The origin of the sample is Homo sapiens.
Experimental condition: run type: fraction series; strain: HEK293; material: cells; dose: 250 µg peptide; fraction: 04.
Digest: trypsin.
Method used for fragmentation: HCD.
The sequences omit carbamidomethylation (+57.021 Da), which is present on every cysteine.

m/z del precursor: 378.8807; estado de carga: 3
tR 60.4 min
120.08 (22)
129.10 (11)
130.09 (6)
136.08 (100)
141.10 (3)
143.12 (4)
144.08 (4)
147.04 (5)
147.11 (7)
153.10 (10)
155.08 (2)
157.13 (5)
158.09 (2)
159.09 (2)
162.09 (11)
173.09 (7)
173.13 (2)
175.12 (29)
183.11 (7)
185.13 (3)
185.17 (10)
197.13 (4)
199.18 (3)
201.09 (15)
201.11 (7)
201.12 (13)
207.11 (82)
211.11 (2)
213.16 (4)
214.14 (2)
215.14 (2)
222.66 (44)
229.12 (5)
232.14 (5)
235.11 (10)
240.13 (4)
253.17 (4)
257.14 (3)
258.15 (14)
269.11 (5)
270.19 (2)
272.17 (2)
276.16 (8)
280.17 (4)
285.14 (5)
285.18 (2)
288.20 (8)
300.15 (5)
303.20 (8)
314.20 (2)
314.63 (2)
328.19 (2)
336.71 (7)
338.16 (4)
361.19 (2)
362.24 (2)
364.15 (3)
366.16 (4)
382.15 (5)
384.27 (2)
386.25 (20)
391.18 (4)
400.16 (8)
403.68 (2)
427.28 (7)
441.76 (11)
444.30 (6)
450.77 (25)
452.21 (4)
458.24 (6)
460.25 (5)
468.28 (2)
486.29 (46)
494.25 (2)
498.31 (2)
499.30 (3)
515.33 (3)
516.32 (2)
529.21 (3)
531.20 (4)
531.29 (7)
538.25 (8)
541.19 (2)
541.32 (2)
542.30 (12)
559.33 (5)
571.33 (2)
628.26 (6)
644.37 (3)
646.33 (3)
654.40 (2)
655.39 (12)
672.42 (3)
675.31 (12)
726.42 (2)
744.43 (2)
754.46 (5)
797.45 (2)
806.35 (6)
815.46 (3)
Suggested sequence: YAEVLDLRR (prob. 0.99)
Mods: none; Elemental formula: C50H83N15O15; Explained intensity: 62%; Cleavages seen: 7 of 8; Stretches of unproven order: L7-R8
Marked peaks: 136.08 = Imm-Y, 158.09 = y1-NH3, 173.09 = internal AE-CO, 175.12 = y1, 185.17 = internal VL-CO, 201.09 = internal AE, 201.12 = internal EV-CO, 207.11 = a2, 211.11 = internal EV-H2O, 213.16 = internal VL, 214.14 = y3-NH3^2, 222.66 = y3^2, 229.12 = internal EV, 235.11 = b2, 270.19 = internal LR, 280.17 = y4^2, 300.15 = internal AEV, 314.20 = y2-NH3, 336.71 = y5^2, 364.15 = b3, 386.25 = y6^2, 427.28 = y3-NH3, 441.76 = y7-H2O^2, 444.30 = y3, 450.77 = y7^2, 486.29 = y8^2, 498.31 = internal LDLR, 541.32 = y4-H2O, 542.30 = y4-NH3, 559.33 = y4, 654.40 = y5-H2O, 655.39 = y5-NH3, 672.42 = y5, 754.46 = y6-NH3